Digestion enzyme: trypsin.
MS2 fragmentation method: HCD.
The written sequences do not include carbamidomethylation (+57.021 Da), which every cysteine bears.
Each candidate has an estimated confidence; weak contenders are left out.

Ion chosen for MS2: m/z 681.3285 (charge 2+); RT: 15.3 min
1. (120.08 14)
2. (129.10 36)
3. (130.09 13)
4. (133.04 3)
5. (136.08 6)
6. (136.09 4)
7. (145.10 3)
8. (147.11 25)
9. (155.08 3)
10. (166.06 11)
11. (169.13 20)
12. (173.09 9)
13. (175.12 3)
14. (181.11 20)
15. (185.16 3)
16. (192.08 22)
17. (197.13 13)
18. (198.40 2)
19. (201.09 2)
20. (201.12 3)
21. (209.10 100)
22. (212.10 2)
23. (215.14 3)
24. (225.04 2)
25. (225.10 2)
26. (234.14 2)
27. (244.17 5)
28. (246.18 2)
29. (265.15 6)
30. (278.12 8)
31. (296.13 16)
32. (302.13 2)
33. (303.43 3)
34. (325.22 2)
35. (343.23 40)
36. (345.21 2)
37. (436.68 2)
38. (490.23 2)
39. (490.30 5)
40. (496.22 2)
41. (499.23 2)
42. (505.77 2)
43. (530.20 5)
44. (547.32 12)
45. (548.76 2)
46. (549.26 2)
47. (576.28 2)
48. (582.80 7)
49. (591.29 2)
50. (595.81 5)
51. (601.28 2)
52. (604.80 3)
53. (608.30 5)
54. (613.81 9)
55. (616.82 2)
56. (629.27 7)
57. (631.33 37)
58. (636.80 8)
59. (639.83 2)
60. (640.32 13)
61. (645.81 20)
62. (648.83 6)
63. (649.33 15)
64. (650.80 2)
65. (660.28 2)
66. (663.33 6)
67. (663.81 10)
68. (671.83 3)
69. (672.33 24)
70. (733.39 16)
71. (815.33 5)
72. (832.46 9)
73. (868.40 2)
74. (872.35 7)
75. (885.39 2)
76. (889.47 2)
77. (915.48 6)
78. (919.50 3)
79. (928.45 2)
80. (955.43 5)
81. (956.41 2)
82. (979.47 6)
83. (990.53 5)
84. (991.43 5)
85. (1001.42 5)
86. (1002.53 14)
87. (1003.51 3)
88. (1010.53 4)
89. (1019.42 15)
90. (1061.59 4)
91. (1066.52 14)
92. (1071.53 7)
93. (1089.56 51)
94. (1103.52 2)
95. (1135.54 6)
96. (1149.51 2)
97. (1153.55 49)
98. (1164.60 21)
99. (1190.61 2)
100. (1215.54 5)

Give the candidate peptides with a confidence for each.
{"AHSSM[Oxidation]VGEGFPVK": "99%"}

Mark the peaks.
m/z 209.10: b2
m/z 1089.56: y11-CH4SO
m/z 1153.55: y11
m/z 343.23: y3
m/z 129.10: y1-H2O
m/z 147.11: y1
m/z 672.33: prec-H2O 2+
m/z 645.81: y12 2+
m/z 181.11: a2
m/z 169.13: PV-CO internal
m/z 296.13: b3
m/z 733.39: y7
m/z 649.33: prec-CH4SO 2+
m/z 1019.42: b10
m/z 1066.52: y10
m/z 120.08: F immonium
m/z 1002.53: y10-CH4SO
m/z 130.09: y1-NH3
m/z 197.13: PV internal
m/z 547.32: y5
m/z 832.46: y8
m/z 613.81: y12-CH4SO 2+
m/z 278.12: b3-H2O
m/z 636.80: y12-H2O 2+
m/z 629.27: b6
m/z 872.35: b9
m/z 1135.54: y11-H2O
m/z 1215.54: b12
m/z 530.20: b5
m/z 991.43: a10
m/z 490.30: y4
m/z 815.33: b8
m/z 1001.42: b10-H2O
m/z 955.43: b10-CH4SO
m/z 246.18: y2
m/z 225.10: HS internal
m/z 436.68: b9 2+
m/z 601.28: a6
m/z 325.22: y3-H2O

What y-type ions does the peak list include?
y1, y2, y3, y4, y5, y7, y8, y10, y11 and y12.

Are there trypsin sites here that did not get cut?
No missed cleavages.

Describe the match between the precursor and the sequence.
Error -1.5 ppm vs. calculated m/z 681.3295.

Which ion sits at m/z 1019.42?
The peak at m/z 1019.42 is b10: the first 10 residues (AHSSMVGEGF), charge 1+.